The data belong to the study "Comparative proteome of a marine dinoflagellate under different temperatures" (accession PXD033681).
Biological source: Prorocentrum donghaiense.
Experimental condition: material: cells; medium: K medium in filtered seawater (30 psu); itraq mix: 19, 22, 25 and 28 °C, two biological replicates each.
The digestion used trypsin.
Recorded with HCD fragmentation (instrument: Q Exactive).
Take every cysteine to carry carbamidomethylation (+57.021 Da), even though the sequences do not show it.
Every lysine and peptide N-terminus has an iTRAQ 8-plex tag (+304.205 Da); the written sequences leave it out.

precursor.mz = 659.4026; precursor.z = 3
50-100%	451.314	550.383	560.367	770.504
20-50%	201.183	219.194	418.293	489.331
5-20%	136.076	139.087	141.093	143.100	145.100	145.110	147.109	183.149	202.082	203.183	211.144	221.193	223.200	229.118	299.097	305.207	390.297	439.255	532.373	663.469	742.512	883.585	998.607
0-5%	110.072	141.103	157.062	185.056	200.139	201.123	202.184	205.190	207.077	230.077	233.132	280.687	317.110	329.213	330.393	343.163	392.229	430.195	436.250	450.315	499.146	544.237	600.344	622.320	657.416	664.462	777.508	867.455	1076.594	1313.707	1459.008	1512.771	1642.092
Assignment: IAAPLIDNSNLVK [0.99]
Mods: only the fixed ones; Elemental formula: C75[13C]14H154N22[15N]2O25; Calculated mass: 1975.1927 Da; Cleavages seen: 11 of 12; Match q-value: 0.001; Residues whose order the peaks leave open: N8-S9
Fragment matches: PL-CO internal 183.149 | ID-CO internal 201.123 | NS internal 202.082 | PL internal 211.144 | ID internal 229.118 | DN internal 230.077 | DNS-H2O internal 299.097 | DNS internal 317.110 | a1 390.297 | b1 418.293 | PLID internal 439.255 | y1 451.314 | b2 489.331 | a3 532.373 | y2 550.383 | b3 560.367 | b4 657.416 | y3 663.469 | a5 742.512 | b5 770.504 | y4 777.508 | b6 883.585 | b7 998.607